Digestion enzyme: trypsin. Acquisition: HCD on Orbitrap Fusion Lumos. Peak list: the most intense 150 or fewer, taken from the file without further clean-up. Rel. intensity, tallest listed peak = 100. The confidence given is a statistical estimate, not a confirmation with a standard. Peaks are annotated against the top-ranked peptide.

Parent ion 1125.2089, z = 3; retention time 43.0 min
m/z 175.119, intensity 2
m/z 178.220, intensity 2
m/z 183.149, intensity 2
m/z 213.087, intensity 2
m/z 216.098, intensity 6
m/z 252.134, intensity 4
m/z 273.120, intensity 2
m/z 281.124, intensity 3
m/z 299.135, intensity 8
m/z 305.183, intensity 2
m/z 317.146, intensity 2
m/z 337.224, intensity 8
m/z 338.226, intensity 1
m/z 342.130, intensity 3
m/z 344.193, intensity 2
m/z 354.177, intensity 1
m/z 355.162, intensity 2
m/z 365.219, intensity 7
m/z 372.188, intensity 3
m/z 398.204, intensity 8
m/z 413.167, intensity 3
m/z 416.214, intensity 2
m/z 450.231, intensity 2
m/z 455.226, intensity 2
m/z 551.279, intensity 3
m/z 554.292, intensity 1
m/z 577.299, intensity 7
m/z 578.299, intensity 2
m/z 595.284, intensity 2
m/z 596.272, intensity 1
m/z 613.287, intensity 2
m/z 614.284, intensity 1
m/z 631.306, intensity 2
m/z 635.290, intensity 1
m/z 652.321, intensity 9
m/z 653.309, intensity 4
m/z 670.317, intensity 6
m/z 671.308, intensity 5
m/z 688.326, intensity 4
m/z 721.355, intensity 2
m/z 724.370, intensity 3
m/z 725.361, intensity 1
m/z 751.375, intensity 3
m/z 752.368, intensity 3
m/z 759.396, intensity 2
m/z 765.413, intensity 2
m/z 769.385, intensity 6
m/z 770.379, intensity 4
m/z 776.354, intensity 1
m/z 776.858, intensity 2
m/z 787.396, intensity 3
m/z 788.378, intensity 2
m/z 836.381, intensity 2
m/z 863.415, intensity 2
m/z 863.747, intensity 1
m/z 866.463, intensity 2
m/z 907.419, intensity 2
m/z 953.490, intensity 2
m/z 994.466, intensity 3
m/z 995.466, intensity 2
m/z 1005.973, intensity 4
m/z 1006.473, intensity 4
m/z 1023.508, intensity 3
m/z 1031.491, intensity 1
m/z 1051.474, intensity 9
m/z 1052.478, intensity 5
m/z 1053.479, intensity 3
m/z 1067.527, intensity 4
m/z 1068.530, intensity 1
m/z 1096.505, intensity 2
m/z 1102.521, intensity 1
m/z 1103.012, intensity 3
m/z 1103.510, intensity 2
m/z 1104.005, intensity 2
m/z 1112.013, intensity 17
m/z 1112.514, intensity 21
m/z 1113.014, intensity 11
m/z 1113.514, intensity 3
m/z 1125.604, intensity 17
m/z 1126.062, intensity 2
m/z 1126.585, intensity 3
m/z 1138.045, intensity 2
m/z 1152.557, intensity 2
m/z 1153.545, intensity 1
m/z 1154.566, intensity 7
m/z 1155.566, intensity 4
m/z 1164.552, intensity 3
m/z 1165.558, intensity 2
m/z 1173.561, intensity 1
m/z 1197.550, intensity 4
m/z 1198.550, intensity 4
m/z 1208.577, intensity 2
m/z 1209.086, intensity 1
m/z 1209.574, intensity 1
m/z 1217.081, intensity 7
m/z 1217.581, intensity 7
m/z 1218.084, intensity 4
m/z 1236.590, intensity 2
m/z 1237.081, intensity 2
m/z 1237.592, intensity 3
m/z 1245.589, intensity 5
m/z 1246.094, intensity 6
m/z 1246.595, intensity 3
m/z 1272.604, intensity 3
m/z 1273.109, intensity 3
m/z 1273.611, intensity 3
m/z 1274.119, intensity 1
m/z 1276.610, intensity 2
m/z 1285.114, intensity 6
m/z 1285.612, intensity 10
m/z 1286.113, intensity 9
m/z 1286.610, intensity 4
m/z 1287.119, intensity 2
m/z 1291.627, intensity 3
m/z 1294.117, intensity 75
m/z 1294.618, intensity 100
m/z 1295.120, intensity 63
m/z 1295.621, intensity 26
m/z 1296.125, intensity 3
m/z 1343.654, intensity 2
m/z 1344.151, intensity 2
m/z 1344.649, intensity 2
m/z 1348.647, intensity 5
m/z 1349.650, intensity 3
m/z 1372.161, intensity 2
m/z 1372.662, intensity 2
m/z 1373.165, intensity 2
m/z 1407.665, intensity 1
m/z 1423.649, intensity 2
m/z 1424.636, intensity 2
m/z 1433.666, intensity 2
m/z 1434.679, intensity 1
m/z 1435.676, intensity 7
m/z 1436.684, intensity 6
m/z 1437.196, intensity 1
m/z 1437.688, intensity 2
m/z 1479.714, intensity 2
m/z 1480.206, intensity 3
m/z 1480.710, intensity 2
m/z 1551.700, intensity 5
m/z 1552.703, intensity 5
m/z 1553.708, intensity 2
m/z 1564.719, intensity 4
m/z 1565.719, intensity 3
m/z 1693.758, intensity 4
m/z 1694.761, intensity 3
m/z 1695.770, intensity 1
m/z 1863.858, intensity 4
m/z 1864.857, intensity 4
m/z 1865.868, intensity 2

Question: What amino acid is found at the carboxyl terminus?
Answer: Arginine [R].

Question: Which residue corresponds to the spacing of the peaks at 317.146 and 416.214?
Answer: Subtraction gives 99.068, which matches the residue mass of valine (V) (99.068).

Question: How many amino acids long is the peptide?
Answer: Peptide length = 34 residues.

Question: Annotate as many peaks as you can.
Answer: {"175.119": "y1 +R", "450.231": "y4 +SST", "551.279": "y5 +T", "652.321": "y6 +T", "765.413": "y7 +I", "866.463": "y8 +T", "953.490": "y9 +S", "1067.527": "y10 +N", "1154.566": "y11 +S", "1291.627": "y12 +H", "1348.647": "y13 +G", "1435.676": "y14 +S", "1564.719": "y15 +E", "1693.758": "y16 +E", "1863.858": "y18 +GL", "1005.973": "y19++ +F", "1112.013": "y21++ +PD", "1217.081": "y23++ +PL", "1245.589": "y24++ +G", "1294.117": "y25++ +P", "1343.654": "y26++ +V", "1372.161": "y27++ +G", "1479.714": "y30++ +SGA", "216.098": "b2 +NT", "317.146": "b3 +T", "416.214": "b4 +V", "631.306": "b7 +SGA", "688.326": "b8 +G", "787.396": "b9 +V", "1103.012": "y21-H2O++", "1208.577": "y23-NH3++", "1236.590": "y24-H2O++", "1285.114": "y25-H2O++", "299.135": "b3-H2O", "398.204": "b4-H2O", "613.287": "b7-H2O", "670.317": "b8-H2O", "671.308": "b8-NH3", "769.385": "b9-H2O", "759.396": "a9", "213.087": "int(PD)", "252.134": "int(PGP)", "273.120": "int(SGAG)", "365.219": "int(PGPL)", "577.299": "int(PGPLPD)", "578.299": "int(PGPLPD) iso1", "1006.473": "y19++ iso1", "1068.530": "y10 iso1", "1103.510": "y21-H2O++ iso1", "1104.005": "y21-H2O++ iso2", "1112.514": "y21++ iso1", "1113.014": "y21++ iso2", "1113.514": "y21++ iso3", "1155.566": "y11 iso1", "1209.086": "y23-NH3++ iso1", "1217.581": "y23++ iso1", "1218.084": "y23++ iso2", "1237.081": "y24-H2O++ iso1", "1237.592": "y24-H2O++ iso2", "1246.094": "y24++ iso1", "1246.595": "y24++ iso2", "1285.612": "y25-H2O++ iso1", "1286.113": "y25-H2O++ iso2", "1286.610": "y25-H2O++ iso3", "1294.618": "y25++ iso1", "1295.120": "y25++ iso2", "1295.621": "y25++ iso3", "1344.151": "y26++ iso1", "1344.649": "y26++ iso2", "1349.650": "y13 iso1", "1372.662": "y27++ iso1", "1373.165": "y27++ iso2", "1436.684": "y14 iso1", "1437.688": "y14 iso2", "1480.206": "y30++ iso1", "1480.710": "y30++ iso2", "1565.719": "y15 iso1", "1694.761": "y16 iso1", "1695.770": "y16 iso2", "1864.857": "y18 iso1", "1865.868": "y18 iso2"}

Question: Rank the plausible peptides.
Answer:
1) NTTVSGAGVPGPLPDFGLEESGHSNSTITTSSTR (99%)